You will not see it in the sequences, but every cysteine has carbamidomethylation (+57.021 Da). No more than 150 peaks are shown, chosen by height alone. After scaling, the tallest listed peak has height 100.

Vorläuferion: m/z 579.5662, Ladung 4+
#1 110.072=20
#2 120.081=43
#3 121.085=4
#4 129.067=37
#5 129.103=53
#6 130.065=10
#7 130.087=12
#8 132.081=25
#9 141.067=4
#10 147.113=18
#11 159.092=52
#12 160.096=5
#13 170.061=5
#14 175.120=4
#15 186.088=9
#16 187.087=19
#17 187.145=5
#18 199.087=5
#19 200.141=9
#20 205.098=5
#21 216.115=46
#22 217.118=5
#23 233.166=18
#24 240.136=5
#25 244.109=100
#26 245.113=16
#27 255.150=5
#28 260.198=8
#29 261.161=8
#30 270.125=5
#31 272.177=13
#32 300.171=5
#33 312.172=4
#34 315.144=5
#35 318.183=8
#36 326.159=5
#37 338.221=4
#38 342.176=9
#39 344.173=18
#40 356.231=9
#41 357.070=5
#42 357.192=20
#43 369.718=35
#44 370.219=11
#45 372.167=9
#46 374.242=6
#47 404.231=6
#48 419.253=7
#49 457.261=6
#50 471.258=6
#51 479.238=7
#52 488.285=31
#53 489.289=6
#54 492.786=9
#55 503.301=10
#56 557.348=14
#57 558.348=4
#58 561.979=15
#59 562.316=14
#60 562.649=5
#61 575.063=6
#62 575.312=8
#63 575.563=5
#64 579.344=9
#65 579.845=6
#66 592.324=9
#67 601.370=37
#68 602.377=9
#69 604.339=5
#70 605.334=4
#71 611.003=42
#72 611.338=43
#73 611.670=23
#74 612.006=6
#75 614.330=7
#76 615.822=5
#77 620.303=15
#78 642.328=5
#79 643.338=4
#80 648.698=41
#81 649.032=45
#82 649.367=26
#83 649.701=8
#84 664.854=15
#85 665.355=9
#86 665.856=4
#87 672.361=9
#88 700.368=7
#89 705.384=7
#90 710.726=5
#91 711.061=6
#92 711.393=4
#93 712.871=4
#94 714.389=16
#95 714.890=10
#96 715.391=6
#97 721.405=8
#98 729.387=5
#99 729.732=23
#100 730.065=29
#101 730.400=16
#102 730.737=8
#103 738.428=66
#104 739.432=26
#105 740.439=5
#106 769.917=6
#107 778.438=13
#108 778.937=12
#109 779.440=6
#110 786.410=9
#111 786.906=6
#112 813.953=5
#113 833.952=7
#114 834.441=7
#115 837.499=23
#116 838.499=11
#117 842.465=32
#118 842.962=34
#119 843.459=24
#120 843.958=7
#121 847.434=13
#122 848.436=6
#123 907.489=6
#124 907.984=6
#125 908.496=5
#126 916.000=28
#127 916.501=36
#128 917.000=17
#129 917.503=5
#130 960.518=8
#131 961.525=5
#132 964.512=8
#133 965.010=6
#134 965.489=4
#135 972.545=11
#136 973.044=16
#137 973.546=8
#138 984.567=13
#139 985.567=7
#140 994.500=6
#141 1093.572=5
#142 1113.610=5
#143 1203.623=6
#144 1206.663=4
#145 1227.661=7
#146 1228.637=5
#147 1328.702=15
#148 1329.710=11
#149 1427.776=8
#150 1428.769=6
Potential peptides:
* GAGWLFGAKVTNEFVHINNLK [99%]
Cleavages seen: 19 of 20
Source protein: Serine/threonine-protein phosphatase 6 catalytic subunit (PPP6C, O00743)
Residues: 211-231
Protein's organism: Homo sapiens
Neutral mass: 2314.236 Da
Ion assignments: imm H (110.07) | imm F (120.08) | imm F 13C (121.09) | b2 (129.07) | y1-H2O (129.10) | y1-NH3 (130.09) | y1 (147.11) | imm W (159.09) | imm W 13C (160.10) | b3 (186.09) | internal AK (200.14) | internal FG (205.10) | internal GW-CO (216.12) | internal GW-CO 13C (217.12) | internal LF-CO (233.17) | internal GW (244.11) | internal GW 13C (245.11) | y2 (260.20) | internal LF (261.16) | internal WL-CO (272.18) | internal WL (300.17) | internal AGW (315.14) | internal LFG (318.18) | internal INN (342.18) | a4 (344.17) | y3-H2O (356.23) | internal GWL (357.19) | y6²⁺ (369.72) | y6²⁺ 13C (370.22) | b4 (372.17) | y3 (374.24) | internal FGAK (404.23) | y7²⁺ (419.25) | y4-NH3 (471.26) | internal HINN (479.24) | y4 (488.29) | y4 13C (489.29) | y8²⁺ (492.79) | y15³⁺ (561.98) | y15³⁺ 13C (562.32) | y15³⁺ 13C2 (562.65) | precursor-H2O⁴⁺ (575.06) | precursor-NH3⁴⁺ (575.31) | precursor-NH3⁴⁺ 13C (575.56) | y5 (601.37) | y5 13C (602.38) | y16³⁺ (611.00) | y16³⁺ 13C (611.34) | y16³⁺ 13C2 (611.67) | y16³⁺ 13C3 (612.01) | y10²⁺ (614.33) | y17³⁺ (648.70) | y17³⁺ 13C (649.03) | y17³⁺ 13C2 (649.37) | y17³⁺ 13C3 (649.70) | y11²⁺ (664.85) | y11²⁺ 13C (665.36) | y11²⁺ 13C2 (665.86) | y12-H2O²⁺ (705.38) | y18³⁺ (710.73) | y18³⁺ 13C (711.06) | y18³⁺ 13C2 (711.39) | y12²⁺ (714.39) | y12²⁺ 13C (714.89) | y12²⁺ 13C2 (715.39) | y6-NH3 (721.41) | y19³⁺ (729.73) | y19³⁺ 13C (730.07) | y19³⁺ 13C2 (730.40) | y19³⁺ 13C3 (730.74) | y6 (738.43) | y6 13C (739.43) | y6 13C2 (740.44) | y13-NH3²⁺ (769.92) | y13²⁺ (778.44) | y13²⁺ 13C (778.94) | y13²⁺ 13C2 (779.44) | y14²⁺ (813.95) | y15-NH3²⁺ (833.95) | y7 (837.50) | y7 13C (838.50) | y15²⁺ (842.47) | y15²⁺ 13C (842.96) | y15²⁺ 13C2 (843.46) | y15²⁺ 13C3 (843.96) | y16-NH3²⁺ (907.49) | y16-NH3²⁺ 13C (907.98) | y16²⁺ (916.00) | y16²⁺ 13C (916.50) | y16²⁺ 13C2 (917.00) | y16²⁺ 13C3 (917.50) | y17²⁺ (972.55) | y17²⁺ 13C (973.04) | y17²⁺ 13C2 (973.55) | y8 (984.57) | y8 13C (985.57) | y9 (1113.61) | y10 (1227.66) | y11 (1328.70) | y11 13C (1329.71) | y12 (1427.78) | y12 13C (1428.77)

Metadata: The material is from Homo sapiens. Protein digestion was performed with trypsin. Which fragmentation method? HCD.